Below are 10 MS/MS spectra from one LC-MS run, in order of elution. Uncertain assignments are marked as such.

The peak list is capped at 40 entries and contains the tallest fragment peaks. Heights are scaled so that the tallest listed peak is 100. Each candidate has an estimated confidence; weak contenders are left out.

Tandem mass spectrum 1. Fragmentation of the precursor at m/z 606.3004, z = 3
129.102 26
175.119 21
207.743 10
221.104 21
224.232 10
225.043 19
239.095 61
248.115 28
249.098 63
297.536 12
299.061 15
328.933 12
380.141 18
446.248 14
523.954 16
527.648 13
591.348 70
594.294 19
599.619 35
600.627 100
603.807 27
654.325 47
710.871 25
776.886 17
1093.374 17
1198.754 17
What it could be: {"QHMLTAEDDGKTTTIR": "strong"}
Calculated mass: 1815.8785 Da
Residues whose order the peaks leave open: Q1-M3, A6-D8, D9-K11, T12-I15
Peak annotations: 175.119 = y(1); 248.115 = b(2)-H2O; 249.098 = b(2)-NH3; 380.141 = b(3)-NH3; 446.248 = y(8)++; 591.348 = y(5); 600.627 = p-NH3+++; 603.807 = y(11)++; 654.325 = y(12)++; 710.871 = y(13)++

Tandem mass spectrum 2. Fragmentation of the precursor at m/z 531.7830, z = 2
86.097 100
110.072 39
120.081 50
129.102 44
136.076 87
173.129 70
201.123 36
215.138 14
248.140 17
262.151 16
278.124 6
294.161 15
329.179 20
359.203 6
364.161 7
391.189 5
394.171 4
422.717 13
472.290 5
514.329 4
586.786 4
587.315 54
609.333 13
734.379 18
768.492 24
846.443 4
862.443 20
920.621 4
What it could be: {"TVQFPVSER": "very strong"}
Calculated mass: 1061.5506 Da
Residues whose order the peaks leave open: T1-V2, P5-V6, S7-R9
Peak annotations: 120.081 = immonium F; 173.129 = a(2); 201.123 = b(2); 294.161 = y(5)++; 329.179 = b(3); 391.189 = y(3); 422.717 = y(7)-H2O++; 587.315 = y(5); 734.379 = y(6); 862.443 = y(7)

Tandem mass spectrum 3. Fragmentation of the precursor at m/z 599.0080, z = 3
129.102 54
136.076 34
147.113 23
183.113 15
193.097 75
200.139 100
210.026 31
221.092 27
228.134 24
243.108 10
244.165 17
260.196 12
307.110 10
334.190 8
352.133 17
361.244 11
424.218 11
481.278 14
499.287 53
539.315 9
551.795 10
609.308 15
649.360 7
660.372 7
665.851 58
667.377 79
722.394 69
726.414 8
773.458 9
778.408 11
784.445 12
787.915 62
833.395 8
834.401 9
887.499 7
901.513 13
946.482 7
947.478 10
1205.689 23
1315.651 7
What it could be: {"NIFSKPSILQPAPGTPK": "strong"}
Calculated mass: 1794.0040 Da
Residues whose order the peaks leave open: N1-I2, F3-K5, P6-I8, L9-Q10, P11-A12, P13-T15
Peak annotations: 129.102 = y(1)-H2O; 147.113 = y(1); 200.139 = a(2); 228.134 = b(2); 244.165 = y(2); 334.190 = y(7)++; 424.218 = internal PAPGT; 481.278 = y(5)-H2O; 499.287 = y(5); 539.315 = internal PSILQ; 667.377 = y(7); 778.408 = y(8)-NH3; 784.445 = y(15)++; 887.499 = b(8); 1205.689 = y(12)

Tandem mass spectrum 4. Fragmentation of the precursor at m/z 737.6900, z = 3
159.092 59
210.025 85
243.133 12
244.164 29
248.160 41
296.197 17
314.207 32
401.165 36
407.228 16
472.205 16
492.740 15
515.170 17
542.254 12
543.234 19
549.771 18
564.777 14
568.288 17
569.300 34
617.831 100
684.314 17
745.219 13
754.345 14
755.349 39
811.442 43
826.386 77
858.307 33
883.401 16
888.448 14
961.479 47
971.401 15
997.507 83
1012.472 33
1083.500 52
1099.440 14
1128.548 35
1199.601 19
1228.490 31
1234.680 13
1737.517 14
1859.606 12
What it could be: {"SC(cam)SHVIAAWAMGEGPIHYPK": "strong"}
Calculated mass: 2210.0401 Da
Residues whose order the peaks leave open: S1-I6, G12-E13, G14-H17, P19-K20
Peak annotations: 159.092 = immonium W; 244.164 = y(2); 407.228 = y(3); 542.254 = b(10)++; 564.777 = y(10)++; 684.314 = b(6); 755.349 = b(7); 811.442 = y(7); 826.386 = b(8); 997.507 = y(9); 1012.472 = b(9); 1083.500 = b(10); 1128.548 = y(10)

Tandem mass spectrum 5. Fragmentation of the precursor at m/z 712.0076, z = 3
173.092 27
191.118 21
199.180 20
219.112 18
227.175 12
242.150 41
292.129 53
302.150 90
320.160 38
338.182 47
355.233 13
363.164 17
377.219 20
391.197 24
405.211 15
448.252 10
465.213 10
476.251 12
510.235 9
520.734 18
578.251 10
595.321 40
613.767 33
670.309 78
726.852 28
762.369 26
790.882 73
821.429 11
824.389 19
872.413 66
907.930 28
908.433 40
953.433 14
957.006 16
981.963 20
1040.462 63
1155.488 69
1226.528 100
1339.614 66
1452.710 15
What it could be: {"ATFAYGAILADSENDKEYR": "very strong"}
Calculated mass: 2133.0015 Da
Residues whose order the peaks leave open: A1-T2, N14-D15, K16-E17, Y18-R19
Peak annotations: 173.092 = b(2); 191.118 = internal FA-CO; 199.180 = internal IL-CO; 219.112 = internal FA; 227.175 = internal IL; 242.150 = internal GAI; 292.129 = internal AYG; 302.150 = b(3)-H2O; 320.160 = b(3); 338.182 = y(2); 355.233 = internal GAIL; 363.164 = internal AYGA; 391.197 = b(4); 405.211 = internal YGAI; 520.734 = y(8)++; 578.251 = y(9)++; 595.321 = y(4); 613.767 = y(10)++; 670.309 = y(11)++; 726.852 = y(12)++; 762.369 = y(13)++; 790.882 = y(14)++; 824.389 = y(6); 872.413 = y(15)++; 907.930 = y(16)++; 908.433 = y(16)++ 13C; 953.433 = y(7); 1040.462 = y(8); 1155.488 = y(9); 1226.528 = y(10); 1339.614 = y(11)

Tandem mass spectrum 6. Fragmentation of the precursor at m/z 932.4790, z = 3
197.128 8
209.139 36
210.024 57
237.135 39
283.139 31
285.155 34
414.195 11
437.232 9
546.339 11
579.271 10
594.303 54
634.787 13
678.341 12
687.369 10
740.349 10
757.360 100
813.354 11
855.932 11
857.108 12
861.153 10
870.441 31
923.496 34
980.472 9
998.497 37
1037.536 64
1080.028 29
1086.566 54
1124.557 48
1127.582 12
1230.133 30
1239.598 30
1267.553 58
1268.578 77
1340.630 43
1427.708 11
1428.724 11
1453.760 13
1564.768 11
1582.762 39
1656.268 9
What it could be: {"HVPIVYVDYPGQTSLQQIYGTFNR": "strong"}
Calculated mass: 2794.4079 Da
Residues whose order the peaks leave open: H1-V2, P3-V5, Y6-D8, P10-Q12, T13-Q16, G20-R24
Peak annotations: 209.139 = a(2); 237.135 = b(2); 283.139 = internal PGQ; 546.339 = b(5); 594.303 = y(5); 687.369 = internal PIVYVD; 740.349 = y(6)-NH3; 757.360 = y(6); 870.441 = y(7); 923.496 = b(8); 998.497 = y(8); 1086.566 = b(9); 1427.708 = y(12)

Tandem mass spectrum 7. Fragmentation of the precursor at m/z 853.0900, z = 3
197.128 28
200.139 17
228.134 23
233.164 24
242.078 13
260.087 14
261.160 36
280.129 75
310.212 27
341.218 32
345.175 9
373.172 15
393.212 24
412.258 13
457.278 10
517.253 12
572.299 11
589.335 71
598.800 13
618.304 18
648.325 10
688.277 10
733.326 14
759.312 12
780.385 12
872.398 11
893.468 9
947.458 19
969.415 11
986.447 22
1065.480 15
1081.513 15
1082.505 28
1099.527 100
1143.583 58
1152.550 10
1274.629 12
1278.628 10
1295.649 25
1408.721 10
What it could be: {"DSGLPDNSAVLTIMPVTLDTPMNR": "strong"}
Calculated mass: 2556.2564 Da
Residues whose order the peaks leave open: D1-G3, P5-I13, P15-V16, T17-L18, P21-R24
Peak annotations: 242.078 = b(3)-H2O; 260.087 = b(3); 345.175 = a(4); 373.172 = b(4); 517.253 = y(4); 572.299 = y(10)++; 618.304 = y(5); 733.326 = y(6); 947.458 = y(8); 1143.583 = y(10); 1152.550 = b(12)-H2O; 1274.629 = y(11)

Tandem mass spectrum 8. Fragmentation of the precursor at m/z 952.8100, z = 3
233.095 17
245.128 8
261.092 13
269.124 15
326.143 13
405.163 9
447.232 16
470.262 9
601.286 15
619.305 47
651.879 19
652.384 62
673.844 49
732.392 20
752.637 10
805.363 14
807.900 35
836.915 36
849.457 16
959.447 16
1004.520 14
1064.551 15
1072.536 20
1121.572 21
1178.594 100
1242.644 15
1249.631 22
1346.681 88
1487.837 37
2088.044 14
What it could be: {"C(cam)PFTIWPGILGPGNPAGGGFQLTAGQSR": "strong"}
Calculated mass: 2855.4177 Da
Residues whose order the peaks leave open: C1-F3, T4-W6, P7-G8, L10-G11, P12-N14, G19-Q21, L22-A24, G25-R28
Peak annotations: 245.128 = y(2)-NH3; 269.124 = internal PGN; 405.163 = b(3); 447.232 = y(4); 601.286 = b(5)-H2O; 673.844 = y(14)++; 732.392 = y(7); 805.363 = b(6); 807.900 = y(17)++; 959.447 = b(8); 1064.551 = y(10); 1072.536 = b(9); 1121.572 = y(11); 1178.594 = y(12); 1242.644 = b(11); 1249.631 = y(13); 1346.681 = y(14)

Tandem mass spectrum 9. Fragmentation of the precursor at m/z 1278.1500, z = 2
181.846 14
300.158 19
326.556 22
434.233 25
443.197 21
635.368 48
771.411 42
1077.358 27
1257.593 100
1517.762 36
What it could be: {"DALALQIANQFIGQWDVTHATSR": "weak"}
Peak annotations: 300.158 = b(3); 434.233 = y(4); 771.411 = y(7); 1257.593 = y(11); 1517.762 = y(13)

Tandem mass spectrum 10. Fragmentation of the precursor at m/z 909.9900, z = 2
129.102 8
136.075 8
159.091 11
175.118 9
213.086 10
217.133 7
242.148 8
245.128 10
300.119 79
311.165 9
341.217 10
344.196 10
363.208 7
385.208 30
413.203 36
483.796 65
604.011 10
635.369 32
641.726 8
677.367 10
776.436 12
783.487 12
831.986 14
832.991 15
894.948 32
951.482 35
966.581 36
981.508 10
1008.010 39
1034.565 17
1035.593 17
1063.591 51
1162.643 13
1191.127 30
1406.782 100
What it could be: {"SPDLPFVSSIVGGLFAGR": "strong"}
Calculated mass: 1817.9676 Da
Residues whose order the peaks leave open: S1-D3, P5-F6, S8-I10, G12-G17
Peak annotations: 175.118 = y(1); 300.119 = b(3); 344.196 = internal PFV; 385.208 = a(4); 413.203 = b(4); 677.367 = y(7); 776.436 = y(8); 1063.591 = y(11); 1162.643 = y(12); 1406.782 = y(14)

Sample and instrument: Biological source: Caenorhabditis elegans. Sample conditions: material: whole worms; extract: tryptic digest of worm lysate. The peptides result from digestion with trypsin. Instrument used: Q Exactive.